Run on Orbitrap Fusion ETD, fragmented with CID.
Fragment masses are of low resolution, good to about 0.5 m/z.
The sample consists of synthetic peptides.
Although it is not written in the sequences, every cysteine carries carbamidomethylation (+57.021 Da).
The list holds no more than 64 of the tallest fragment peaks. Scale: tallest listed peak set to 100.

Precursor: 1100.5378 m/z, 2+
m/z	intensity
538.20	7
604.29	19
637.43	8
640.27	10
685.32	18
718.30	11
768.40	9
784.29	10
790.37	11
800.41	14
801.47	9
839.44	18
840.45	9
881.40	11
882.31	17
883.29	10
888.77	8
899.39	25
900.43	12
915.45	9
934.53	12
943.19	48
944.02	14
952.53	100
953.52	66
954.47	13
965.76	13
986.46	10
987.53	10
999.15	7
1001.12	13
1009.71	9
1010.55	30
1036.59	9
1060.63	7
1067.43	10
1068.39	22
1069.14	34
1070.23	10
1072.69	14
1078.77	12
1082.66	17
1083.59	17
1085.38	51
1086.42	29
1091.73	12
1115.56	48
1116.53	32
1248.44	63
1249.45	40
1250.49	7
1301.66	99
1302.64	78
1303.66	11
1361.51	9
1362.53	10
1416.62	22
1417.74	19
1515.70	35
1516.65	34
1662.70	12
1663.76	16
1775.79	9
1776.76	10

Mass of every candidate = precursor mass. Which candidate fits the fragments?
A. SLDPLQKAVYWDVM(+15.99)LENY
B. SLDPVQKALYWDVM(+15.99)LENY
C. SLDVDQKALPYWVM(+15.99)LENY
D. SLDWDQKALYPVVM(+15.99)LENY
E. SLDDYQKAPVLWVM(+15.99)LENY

B
The counts of b and y ions that match are 16 for A, 20 for B, 12 for C, 13 for D and 12 for E.

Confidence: 0.99
Interpreted peaks:
y4: 538.20
y5: 685.32
y6: 784.29
y7: 899.39
y8: 1085.38
y9: 1248.44
y10: 1361.51
y15^2+: 943.19
b6: 640.27
b7: 768.40
b8: 839.44
b9: 952.53
b10: 1115.56
b11: 1301.66
b12: 1416.62
b13: 1515.70
b14: 1662.70
b15: 1775.79
y7-H2O: 881.40
y7-NH3: 882.31
y8-H2O: 1067.43
y8-NH3: 1068.39
b9-H2O: 934.53
prec-H2O^2+: 1091.73
b8 iso1: 840.45
y7-NH3 iso1: 883.29
y7 iso1: 900.43
b9 iso1: 953.52
y8 iso1: 1086.42
b10 iso1: 1116.53
y9 iso1: 1249.45
b11 iso1: 1302.64
b12 iso1: 1417.74
b13 iso1: 1516.65
b15 iso1: 1776.76